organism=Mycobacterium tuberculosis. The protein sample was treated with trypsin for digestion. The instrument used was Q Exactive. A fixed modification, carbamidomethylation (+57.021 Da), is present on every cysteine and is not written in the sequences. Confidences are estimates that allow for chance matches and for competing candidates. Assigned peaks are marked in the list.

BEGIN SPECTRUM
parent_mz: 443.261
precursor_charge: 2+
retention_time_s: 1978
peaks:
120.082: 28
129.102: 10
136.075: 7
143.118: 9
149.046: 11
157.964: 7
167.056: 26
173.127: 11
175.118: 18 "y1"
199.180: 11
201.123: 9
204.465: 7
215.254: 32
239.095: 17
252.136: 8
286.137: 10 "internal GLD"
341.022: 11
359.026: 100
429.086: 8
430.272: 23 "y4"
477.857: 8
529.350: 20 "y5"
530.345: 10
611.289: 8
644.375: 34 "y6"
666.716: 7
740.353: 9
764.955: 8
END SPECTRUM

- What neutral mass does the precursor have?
  884.507 Da; that is (m/z − 1.00728) times 2.

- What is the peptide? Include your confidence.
  AGLDVALAR (firm, 99%)

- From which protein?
  Fatty acid synthase (fas, A0ABD4PYJ0), residues 305 to 313 (shared; other genes: 1).

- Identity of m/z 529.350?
  m/z: 529.350 | Ion: y5 | Description: the last 5 residues (VALAR), charge 1+